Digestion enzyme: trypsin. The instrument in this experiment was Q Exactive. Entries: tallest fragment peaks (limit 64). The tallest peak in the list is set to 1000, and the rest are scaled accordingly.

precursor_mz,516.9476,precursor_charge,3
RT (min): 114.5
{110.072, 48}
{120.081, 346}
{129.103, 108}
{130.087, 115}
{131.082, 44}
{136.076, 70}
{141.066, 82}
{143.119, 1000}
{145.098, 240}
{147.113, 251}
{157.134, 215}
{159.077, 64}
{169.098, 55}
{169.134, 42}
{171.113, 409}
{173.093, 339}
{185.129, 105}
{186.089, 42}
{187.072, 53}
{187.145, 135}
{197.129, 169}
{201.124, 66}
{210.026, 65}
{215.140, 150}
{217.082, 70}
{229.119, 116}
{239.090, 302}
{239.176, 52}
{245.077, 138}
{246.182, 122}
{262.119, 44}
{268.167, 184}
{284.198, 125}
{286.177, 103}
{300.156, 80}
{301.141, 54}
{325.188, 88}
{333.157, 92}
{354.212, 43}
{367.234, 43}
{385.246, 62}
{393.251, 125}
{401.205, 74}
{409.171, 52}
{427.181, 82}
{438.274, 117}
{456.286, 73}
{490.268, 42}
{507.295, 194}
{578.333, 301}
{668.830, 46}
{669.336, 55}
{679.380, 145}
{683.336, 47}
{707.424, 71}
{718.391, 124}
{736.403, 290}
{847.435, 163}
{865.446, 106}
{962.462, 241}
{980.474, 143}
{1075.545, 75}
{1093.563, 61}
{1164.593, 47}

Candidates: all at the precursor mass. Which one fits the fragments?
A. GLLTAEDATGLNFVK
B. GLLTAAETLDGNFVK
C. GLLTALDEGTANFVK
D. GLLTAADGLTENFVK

GLLTALDEGTANFVK, listed as C.

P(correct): 0.99
What each peak is:
120.081 immonium F
129.103 y1-H2O
130.087 y1-NH3
131.082 int(GT-CO)
141.066 int(GT-H2O)
143.119 a2
145.098 int(TA-CO)
147.113 y1
157.134 int(AL-CO)
159.077 int(GT)
171.113 b2
173.093 int(TA)
185.129 int(AL)
186.089 int(AN)
187.072 int(EG)
187.145 int(LT-CO)
197.129 y3++
201.124 int(LD-CO)
215.140 int(LT)
217.082 int(DE-CO)
229.119 int(LD)
245.077 int(DE)
246.182 y2
262.119 int(NF)
268.167 int(LTA-H2O)
284.198 b3
286.177 int(LTA)
300.156 int(ALD)
333.157 int(ANF)
367.234 b4-H2O
385.246 b4
393.251 y3
401.205 int(TALD)
438.274 b5-H2O
456.286 b5
490.268 y4-NH3
507.295 y4
578.333 y5
679.380 y6
718.391 y7-H2O
736.403 y7
847.435 y8-H2O
865.446 y8
962.462 y9-H2O
980.474 y9
1075.545 y10-H2O
1093.563 y10
1164.593 y11